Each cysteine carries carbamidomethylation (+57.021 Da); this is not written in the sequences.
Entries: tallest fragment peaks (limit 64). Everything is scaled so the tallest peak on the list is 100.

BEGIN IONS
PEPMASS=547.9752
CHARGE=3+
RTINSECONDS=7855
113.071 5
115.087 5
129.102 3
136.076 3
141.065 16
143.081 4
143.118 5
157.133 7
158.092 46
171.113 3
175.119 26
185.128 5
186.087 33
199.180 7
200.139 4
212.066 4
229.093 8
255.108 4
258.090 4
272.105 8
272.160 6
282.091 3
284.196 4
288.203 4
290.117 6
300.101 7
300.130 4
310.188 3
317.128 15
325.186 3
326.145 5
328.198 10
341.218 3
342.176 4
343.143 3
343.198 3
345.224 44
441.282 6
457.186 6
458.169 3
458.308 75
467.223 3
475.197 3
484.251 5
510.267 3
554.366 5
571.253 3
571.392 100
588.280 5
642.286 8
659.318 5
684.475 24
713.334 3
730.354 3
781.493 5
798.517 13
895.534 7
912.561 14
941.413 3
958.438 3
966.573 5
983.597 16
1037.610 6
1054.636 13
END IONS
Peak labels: 175.119 = y1 +R, 288.203 = y2 +L, 345.224 = y3 +G, 458.308 = y4 +L, 571.392 = y5 +L, 684.475 = y6 +L, 798.517 = y7 +N, 912.561 = y8 +N, 983.597 = y9 +A, 1054.636 = y10 +A, 186.087 = b2 +NA, 317.128 = b3 +M, 475.197 = b5 +SA, 588.280 = b6 +L, 659.318 = b7 +A, 730.354 = b8 +A, 958.438 = b10 +NN, 328.198 = y3-NH3, 441.282 = y4-NH3, 554.366 = y5-NH3, 781.493 = y7-NH3, 895.534 = y8-NH3, 966.573 = y9-NH3, 1037.610 = y10-NH3, 300.101 = b3-NH3, 457.186 = b5-H2O, 458.169 = b5-NH3, 571.253 = b6-NH3, 642.286 = b7-NH3, 713.334 = b8-NH3, 941.413 = b10-NH3, 158.092 = a2, 115.087 = int(AA-CO), 143.081 = int(AA), 143.118 = int(LG-CO), 157.133 = int(AL-CO), 171.113 = int(LG), 185.128 = int(AL), 229.093 = int(NN), 272.105 = int(AMS-H2O), 272.160 = int(SAL), 284.196 = int(LLG), 290.117 = int(AMS), 300.130 = int(ANN), 341.218 = int(NLL), 342.176 = int(NNL), 343.198 = int(SALA)
Proposed sequence: NAMSALAANNLLLGLR
Reliability: 99%
Precursor error: +0.3 ppm
Matched intensity: 88%
Bonds covered: 13 of 15
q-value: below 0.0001
Protein's organism: Dicentrarchus labrax
Precursor neutral mass: 1640.904 Da
Order not fixed by the main ion series: N1-A2, S4-A5

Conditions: Sample from Dicentrarchus labrax. The sample: material: liver; time: 85 days of feeding. The protease used was trypsin. Analysis was carried out on Q Exactive.